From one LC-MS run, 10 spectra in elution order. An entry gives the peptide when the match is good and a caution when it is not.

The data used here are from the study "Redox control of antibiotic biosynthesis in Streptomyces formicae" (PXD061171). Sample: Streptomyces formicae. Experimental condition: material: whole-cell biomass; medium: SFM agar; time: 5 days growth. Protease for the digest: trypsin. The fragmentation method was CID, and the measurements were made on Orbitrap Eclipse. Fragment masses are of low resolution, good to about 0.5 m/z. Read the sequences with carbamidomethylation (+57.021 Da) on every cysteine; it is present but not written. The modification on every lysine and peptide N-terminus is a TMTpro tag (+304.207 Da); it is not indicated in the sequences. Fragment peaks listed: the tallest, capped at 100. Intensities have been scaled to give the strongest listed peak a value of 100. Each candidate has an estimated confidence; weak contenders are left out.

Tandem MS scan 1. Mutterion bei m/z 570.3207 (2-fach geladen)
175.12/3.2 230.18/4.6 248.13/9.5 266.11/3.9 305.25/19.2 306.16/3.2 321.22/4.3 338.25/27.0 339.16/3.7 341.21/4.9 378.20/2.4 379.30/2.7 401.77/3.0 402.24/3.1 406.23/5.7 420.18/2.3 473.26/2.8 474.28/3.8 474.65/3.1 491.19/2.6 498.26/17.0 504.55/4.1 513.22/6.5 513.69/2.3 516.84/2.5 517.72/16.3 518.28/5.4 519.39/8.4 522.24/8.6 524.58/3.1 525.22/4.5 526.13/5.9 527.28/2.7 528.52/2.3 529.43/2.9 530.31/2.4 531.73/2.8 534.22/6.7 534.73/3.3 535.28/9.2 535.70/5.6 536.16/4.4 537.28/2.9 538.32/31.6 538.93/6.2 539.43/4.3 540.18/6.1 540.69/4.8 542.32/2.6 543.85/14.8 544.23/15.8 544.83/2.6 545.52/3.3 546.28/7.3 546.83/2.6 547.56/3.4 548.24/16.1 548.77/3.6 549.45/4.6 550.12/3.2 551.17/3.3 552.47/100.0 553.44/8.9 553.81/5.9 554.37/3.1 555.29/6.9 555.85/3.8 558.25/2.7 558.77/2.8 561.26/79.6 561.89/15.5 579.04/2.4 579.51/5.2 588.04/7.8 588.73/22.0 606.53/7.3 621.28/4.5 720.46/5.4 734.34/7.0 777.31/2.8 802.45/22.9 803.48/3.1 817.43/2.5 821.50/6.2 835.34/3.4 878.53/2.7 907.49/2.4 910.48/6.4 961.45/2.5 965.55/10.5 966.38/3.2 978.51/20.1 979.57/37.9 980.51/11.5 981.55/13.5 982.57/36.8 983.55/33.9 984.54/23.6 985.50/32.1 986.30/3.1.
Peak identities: 175.12 -> y1 | 378.20 -> a1 | 402.24 -> y4-H2O | 406.23 -> b1 | 420.18 -> y4 | 519.39 -> b2 | 534.22 -> y5 | 561.26 -> prec-H2O++ | 621.28 -> y6 | 720.46 -> b4 | 734.34 -> y7 | 821.50 -> b5 | 878.53 -> b6 | 965.55 -> b7 | 966.38 -> b7 M+1
Suggested sequence: TISNTGSR 90%
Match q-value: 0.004

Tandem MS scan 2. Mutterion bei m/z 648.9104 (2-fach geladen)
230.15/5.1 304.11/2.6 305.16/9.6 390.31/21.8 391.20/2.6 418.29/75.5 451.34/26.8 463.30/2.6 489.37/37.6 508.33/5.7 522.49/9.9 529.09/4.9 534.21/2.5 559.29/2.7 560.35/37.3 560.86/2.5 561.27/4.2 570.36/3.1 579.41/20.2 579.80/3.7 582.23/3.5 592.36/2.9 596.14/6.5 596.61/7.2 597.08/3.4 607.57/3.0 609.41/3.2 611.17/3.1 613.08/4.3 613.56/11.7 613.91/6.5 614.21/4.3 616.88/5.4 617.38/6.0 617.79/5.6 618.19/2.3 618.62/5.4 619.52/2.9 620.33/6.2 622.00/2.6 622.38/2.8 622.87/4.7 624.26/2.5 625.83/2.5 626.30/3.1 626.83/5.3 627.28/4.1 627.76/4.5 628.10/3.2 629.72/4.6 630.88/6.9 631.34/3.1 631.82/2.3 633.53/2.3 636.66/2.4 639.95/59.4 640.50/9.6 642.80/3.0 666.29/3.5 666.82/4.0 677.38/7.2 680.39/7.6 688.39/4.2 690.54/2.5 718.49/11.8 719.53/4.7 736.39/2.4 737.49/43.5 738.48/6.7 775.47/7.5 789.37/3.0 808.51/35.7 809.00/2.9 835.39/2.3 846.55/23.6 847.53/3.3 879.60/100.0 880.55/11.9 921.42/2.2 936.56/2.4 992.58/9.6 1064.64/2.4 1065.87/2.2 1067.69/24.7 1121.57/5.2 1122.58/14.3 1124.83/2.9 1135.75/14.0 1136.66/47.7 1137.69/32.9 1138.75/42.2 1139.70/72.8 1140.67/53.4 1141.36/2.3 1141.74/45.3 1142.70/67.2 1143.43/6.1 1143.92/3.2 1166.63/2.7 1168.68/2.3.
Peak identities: 390.31 -> a1 | 418.29 -> b1 | 451.34 -> y1 | 489.37 -> b2 | 522.49 -> y2 | 560.35 -> b3 | 579.41 -> y3 | 617.38 -> b4 | 639.95 -> prec-H2O++ | 680.39 -> y4 | 718.49 -> b5 | 737.49 -> y5 | 738.48 -> y5 M+1 | 775.47 -> b6 | 808.51 -> y6 | 846.55 -> b7 | 847.53 -> b7 M+1 | 879.60 -> y7 | 880.55 -> y7 M+1
Suggested sequence: IAAGTGAK 99%
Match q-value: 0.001

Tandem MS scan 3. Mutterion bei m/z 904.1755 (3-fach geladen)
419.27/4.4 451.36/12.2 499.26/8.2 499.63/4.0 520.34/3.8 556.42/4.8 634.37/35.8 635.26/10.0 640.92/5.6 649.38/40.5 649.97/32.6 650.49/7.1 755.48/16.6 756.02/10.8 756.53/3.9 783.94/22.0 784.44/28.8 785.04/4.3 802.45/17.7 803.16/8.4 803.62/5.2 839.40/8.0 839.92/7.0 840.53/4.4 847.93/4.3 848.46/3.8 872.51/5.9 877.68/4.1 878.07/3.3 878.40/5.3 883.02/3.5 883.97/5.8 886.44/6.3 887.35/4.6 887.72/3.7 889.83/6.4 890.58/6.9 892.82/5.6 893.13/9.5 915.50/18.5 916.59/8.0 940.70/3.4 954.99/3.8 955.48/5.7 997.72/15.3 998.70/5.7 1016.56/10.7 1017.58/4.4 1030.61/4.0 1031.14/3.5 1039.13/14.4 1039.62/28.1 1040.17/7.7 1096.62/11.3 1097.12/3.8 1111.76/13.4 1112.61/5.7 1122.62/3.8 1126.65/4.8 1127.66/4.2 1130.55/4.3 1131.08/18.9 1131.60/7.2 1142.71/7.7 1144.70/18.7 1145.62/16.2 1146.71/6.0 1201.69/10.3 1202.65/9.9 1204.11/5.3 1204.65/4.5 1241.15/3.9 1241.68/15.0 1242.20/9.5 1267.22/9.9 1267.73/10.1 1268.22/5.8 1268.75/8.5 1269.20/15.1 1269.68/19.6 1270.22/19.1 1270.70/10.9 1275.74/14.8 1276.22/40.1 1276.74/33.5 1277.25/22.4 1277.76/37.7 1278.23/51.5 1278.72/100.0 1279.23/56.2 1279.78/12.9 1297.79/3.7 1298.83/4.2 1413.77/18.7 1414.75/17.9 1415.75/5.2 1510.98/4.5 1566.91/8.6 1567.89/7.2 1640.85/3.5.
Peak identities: 419.27 -> b1 | 451.36 -> y1 | 520.34 -> b2 | 556.42 -> y5++ | 634.37 -> b3 | 635.26 -> b3 M+1 | 649.97 -> b10++ | 755.48 -> y8++ | 783.94 -> y9++ | 802.45 -> b5 | 915.50 -> b6 | 916.59 -> b6 M+1 | 940.70 -> y3 | 954.99 -> y12++ | 997.72 -> y4 | 998.70 -> y4 M+1 | 1016.56 -> b7 | 1017.58 -> b7 M+1 | 1039.13 -> y14++ | 1111.76 -> y5 | 1112.61 -> y5 M+1 | 1126.65 -> b8-H2O | 1131.08 -> b16++ | 1144.70 -> b8 | 1145.62 -> b8 M+1 | 1201.69 -> b9 | 1202.65 -> b9 M+1 | 1297.79 -> y6 | 1298.83 -> b10 | 1413.77 -> b11 | 1414.75 -> b11 M+1 | 1566.91 -> y9 | 1567.89 -> y9 M+1
Suggested sequence: NTNPALTQGPDWNGGKK 99%
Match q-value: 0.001

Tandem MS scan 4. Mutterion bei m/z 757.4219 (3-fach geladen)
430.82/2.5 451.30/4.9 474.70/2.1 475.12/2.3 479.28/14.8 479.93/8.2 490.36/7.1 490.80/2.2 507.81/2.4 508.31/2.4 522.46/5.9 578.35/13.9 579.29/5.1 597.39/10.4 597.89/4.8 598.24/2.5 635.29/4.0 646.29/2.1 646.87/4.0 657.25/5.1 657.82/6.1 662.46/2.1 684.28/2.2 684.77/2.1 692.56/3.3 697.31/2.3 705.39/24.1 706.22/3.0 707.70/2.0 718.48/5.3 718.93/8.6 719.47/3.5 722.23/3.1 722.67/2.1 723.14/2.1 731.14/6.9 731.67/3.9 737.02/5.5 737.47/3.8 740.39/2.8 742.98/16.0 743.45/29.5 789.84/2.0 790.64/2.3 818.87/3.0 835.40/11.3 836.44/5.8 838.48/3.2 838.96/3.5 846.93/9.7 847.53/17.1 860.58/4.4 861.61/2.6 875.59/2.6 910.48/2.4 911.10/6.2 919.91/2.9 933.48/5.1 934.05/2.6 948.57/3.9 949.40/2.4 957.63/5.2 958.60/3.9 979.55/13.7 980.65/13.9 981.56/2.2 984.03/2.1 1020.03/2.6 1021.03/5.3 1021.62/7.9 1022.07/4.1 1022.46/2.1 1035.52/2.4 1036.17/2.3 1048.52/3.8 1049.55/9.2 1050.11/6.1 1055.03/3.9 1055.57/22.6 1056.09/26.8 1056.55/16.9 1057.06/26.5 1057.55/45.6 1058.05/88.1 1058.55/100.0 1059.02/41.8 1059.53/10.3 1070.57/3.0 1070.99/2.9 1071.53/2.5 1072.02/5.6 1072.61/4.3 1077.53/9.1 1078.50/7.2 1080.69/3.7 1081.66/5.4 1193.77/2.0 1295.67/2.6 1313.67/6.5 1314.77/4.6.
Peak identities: nothing assigned
Suggested sequence: unknown

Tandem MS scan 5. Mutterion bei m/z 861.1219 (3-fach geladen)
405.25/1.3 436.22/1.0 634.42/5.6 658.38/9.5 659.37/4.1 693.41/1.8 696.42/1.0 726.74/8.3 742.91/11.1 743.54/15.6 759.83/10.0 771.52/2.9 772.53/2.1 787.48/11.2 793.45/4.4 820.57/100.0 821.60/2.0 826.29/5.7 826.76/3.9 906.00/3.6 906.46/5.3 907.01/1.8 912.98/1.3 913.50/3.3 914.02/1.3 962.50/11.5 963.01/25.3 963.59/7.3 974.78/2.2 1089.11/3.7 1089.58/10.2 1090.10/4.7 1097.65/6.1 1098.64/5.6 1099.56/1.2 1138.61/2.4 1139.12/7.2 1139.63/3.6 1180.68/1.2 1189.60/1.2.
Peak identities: 634.42 -> b3 | 658.38 -> y7 | 659.37 -> y7 M+1 | 742.91 -> b10++ | 771.52 -> y8 | 906.00 -> b13++ | 962.50 -> b14++ | 974.78 -> y18++ | 1097.65 -> y11 | 1138.61 -> b18++ | 1139.63 -> b7-H2O
Suggested sequence: TIDPHECLDVPTQLPGVVTVS 90%
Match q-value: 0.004

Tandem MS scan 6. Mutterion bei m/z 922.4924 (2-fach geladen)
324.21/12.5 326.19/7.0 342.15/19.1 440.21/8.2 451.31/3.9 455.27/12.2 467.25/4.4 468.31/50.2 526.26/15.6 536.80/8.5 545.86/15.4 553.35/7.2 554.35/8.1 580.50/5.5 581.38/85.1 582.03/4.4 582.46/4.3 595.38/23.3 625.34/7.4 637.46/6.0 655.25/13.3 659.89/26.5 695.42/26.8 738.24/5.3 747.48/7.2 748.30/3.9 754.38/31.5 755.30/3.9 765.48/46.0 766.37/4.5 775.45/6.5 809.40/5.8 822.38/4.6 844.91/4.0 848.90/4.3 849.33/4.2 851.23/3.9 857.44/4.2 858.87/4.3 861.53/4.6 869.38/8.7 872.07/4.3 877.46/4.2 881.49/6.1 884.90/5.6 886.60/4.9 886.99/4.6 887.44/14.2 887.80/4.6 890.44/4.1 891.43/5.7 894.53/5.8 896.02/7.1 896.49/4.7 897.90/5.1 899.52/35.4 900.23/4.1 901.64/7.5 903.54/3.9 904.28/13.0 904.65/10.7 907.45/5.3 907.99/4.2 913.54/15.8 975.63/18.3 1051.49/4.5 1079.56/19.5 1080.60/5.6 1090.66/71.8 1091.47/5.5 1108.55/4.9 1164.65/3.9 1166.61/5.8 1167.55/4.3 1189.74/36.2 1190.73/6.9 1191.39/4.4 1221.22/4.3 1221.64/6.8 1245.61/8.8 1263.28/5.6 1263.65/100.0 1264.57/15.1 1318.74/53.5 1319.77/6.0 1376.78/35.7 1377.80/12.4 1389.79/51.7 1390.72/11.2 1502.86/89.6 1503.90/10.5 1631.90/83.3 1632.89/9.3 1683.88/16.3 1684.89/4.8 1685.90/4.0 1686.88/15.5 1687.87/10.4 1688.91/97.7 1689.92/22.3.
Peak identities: 324.21 -> y3-H2O | 342.15 -> y3 | 440.21 -> a1 | 455.27 -> y4 | 468.31 -> b1 | 526.26 -> y5 | 553.35 -> a2 | 581.38 -> b2 | 655.25 -> y6 | 747.48 -> b4-H2O | 748.30 -> b4-H2O M+1 | 754.38 -> y7 | 755.30 -> y7 M+1 | 765.48 -> b4 | 766.37 -> b4 M+1 | 869.38 -> y8 | 913.54 -> prec-H2O++ | 975.63 -> b6 | 1079.56 -> y10 | 1080.60 -> y10 M+1 | 1090.66 -> b7 | 1091.47 -> b7 M+1 | 1166.61 -> y11 | 1167.55 -> y11 M+1 | 1189.74 -> b8 | 1190.73 -> b8 M+1 | 1245.61 -> y12-H2O | 1263.65 -> y12 | 1264.57 -> y12 M+1 | 1318.74 -> b9 | 1319.77 -> b9 M+1 | 1376.78 -> y13 | 1377.80 -> y13 M+1 | 1389.79 -> b10 | 1390.72 -> b10 M+1 | 1502.86 -> b11 | 1503.90 -> b11 M+1 | 1631.90 -> b12 | 1632.89 -> b12 M+1 | 1688.91 -> b13 | 1689.92 -> b13 M+1
Suggested sequence: YLPSPLDVEAIEGH 99%
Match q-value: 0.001

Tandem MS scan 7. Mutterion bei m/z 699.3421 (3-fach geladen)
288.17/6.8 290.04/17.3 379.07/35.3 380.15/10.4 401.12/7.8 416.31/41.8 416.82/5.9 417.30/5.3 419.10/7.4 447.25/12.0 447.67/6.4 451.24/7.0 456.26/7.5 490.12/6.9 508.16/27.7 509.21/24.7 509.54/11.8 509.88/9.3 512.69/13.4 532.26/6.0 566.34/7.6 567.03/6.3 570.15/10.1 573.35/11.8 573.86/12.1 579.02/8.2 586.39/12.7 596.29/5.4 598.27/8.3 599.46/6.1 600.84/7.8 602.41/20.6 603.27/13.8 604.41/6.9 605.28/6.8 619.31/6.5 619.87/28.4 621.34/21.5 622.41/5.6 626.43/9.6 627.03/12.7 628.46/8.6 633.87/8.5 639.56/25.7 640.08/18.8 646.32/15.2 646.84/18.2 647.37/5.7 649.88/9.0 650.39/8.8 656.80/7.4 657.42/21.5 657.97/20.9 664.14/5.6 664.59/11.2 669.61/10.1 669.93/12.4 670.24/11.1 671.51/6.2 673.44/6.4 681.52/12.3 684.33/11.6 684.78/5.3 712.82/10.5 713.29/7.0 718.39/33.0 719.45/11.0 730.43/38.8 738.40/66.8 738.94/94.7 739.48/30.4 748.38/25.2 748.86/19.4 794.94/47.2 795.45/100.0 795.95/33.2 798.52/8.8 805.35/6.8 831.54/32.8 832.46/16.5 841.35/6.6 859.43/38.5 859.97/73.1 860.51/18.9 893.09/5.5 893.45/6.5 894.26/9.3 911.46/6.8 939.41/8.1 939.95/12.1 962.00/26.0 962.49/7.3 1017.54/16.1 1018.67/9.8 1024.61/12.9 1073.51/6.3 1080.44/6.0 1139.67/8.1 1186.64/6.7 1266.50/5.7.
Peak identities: 379.07 -> y3 | 380.15 -> y3 M+1 | 416.31 -> b5++ | 490.12 -> y4-H2O | 508.16 -> y4 | 566.34 -> b7++ | 621.34 -> y5 | 622.41 -> y5 M+1 | 646.32 -> b8++ | 718.39 -> b4 | 719.45 -> b4 M+1 | 738.40 -> b10++ | 794.94 -> b11++ | 805.35 -> y7 | 831.54 -> b5 | 832.46 -> b5 M+1 | 859.43 -> b12++ | 939.41 -> b13++ | 1017.54 -> b6 | 1018.67 -> b6 M+1
Suggested sequence: GDQILWNCLALECEA 90%
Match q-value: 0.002

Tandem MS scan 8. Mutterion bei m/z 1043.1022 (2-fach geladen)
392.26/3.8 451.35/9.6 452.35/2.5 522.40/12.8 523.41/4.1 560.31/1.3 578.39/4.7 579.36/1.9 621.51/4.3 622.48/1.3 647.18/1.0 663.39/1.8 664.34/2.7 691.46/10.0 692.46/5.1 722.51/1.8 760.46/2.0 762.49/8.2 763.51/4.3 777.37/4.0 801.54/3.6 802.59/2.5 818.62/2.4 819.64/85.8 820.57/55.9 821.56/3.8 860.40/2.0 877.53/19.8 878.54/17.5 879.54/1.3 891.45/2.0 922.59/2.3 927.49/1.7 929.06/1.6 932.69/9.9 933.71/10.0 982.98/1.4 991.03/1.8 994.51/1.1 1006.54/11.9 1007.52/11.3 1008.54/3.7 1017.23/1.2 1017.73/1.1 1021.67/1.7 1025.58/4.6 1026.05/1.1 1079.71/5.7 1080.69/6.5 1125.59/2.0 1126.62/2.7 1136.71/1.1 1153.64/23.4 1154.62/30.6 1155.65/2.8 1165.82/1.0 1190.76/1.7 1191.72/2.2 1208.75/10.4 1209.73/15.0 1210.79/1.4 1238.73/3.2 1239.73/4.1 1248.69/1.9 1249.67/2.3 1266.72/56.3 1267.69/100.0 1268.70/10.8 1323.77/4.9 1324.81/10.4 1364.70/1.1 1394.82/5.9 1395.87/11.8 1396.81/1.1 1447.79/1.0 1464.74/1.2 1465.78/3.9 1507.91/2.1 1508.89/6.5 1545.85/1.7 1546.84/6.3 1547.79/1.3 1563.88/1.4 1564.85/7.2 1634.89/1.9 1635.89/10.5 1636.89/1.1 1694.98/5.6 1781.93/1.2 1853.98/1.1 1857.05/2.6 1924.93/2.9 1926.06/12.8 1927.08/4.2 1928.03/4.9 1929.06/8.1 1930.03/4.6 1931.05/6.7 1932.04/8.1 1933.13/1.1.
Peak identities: 392.26 -> b1 | 451.35 -> y1 | 452.35 -> y1 M+1 | 522.40 -> y2 | 523.41 -> y2 M+1 | 578.39 -> b2 | 579.36 -> b2 M+1 | 621.51 -> y3 | 622.48 -> y3 M+1 | 691.46 -> b3 | 692.46 -> b3 M+1 | 722.51 -> y4 | 762.49 -> b4 | 763.51 -> b4 M+1 | 801.54 -> y5-H2O | 819.64 -> y5 | 820.57 -> y5 M+1 | 877.53 -> b5 | 932.69 -> y6 | 1006.54 -> b6 | 1079.71 -> y7 | 1125.59 -> a7 | 1153.64 -> b7 | 1191.72 -> y8-NH3 | 1208.75 -> y8 | 1238.73 -> a8 | 1249.67 -> b8-NH3 | 1266.72 -> b8 | 1323.77 -> y9 | 1394.82 -> y10 | 1507.91 -> y11 | 1546.84 -> b11-NH3 | 1547.79 -> b11-NH3 M+1 | 1563.88 -> b11 | 1634.89 -> b12
Suggested sequence: SWLADEFIPTVAK 99%
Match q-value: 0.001

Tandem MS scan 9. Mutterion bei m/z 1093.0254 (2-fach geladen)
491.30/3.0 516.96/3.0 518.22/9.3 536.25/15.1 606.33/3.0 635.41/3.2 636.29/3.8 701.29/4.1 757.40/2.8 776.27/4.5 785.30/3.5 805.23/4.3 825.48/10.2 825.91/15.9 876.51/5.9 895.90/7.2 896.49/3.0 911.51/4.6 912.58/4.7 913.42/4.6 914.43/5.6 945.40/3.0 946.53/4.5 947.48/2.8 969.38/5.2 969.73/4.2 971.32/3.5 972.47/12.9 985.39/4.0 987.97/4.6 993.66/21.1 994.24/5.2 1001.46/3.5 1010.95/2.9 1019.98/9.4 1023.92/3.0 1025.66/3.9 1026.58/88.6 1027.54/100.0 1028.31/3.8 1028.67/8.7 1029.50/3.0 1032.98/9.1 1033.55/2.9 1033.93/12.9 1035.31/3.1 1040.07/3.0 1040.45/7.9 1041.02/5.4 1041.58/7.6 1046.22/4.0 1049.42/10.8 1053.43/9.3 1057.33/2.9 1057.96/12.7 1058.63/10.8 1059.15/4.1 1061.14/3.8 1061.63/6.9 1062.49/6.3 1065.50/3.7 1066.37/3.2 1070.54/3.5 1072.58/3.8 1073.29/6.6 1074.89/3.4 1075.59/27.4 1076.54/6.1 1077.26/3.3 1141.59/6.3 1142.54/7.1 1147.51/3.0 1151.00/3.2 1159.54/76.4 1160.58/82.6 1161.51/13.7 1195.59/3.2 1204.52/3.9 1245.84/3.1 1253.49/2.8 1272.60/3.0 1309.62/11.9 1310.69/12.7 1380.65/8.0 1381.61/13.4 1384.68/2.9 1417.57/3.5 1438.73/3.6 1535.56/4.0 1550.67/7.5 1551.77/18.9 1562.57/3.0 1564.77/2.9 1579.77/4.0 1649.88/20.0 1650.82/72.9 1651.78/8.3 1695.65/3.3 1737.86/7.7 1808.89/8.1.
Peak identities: 491.30 -> b1 | 518.22 -> y5-H2O | 536.25 -> y5 | 635.41 -> y6 | 876.51 -> y9 | 913.42 -> b4 | 1026.58 -> b5 | 1141.59 -> y12-H2O | 1159.54 -> y12 | 1272.60 -> y13 | 1309.62 -> b8 | 1380.65 -> b9 | 1649.88 -> b12
Suggested sequence: WCFDIPGEAGLVSAEET 99%
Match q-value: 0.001

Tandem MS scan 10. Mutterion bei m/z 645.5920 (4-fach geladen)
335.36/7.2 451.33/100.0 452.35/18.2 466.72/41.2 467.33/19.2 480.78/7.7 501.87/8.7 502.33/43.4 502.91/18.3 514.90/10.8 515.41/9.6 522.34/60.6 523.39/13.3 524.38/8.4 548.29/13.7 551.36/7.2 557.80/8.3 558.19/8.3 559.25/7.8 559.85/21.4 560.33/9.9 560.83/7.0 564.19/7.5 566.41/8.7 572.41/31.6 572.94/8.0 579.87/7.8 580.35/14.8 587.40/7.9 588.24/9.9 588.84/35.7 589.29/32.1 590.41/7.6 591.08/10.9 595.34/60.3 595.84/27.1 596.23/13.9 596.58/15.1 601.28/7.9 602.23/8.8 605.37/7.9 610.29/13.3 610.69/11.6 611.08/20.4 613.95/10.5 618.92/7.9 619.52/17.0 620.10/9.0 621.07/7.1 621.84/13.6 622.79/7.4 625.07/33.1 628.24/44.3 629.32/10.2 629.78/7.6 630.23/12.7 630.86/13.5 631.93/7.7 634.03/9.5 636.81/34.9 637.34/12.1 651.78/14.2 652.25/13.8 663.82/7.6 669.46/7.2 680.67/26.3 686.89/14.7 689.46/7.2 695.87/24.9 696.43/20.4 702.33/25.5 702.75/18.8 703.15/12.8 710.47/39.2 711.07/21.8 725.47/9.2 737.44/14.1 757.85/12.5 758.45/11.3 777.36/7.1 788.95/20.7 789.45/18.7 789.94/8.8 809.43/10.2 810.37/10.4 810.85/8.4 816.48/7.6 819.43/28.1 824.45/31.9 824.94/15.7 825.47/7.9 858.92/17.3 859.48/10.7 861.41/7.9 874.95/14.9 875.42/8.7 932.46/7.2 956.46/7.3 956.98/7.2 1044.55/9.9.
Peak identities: 335.36 -> y3++ | 451.33 -> y1 | 452.35 -> y1 M+1 | 480.78 -> y6++ | 522.34 -> y2 | 523.39 -> y2 M+1 | 548.29 -> b3 | 588.84 -> y8++ | 595.34 -> b10++ | 669.46 -> y3 | 695.87 -> y10++ | 702.33 -> b12++ | 788.95 -> y12++ | 810.37 -> b14++ | 819.43 -> b6 | 824.45 -> y13++ | 932.46 -> b7
Suggested sequence: ADGVGDLADAITESFGSFAK 99%
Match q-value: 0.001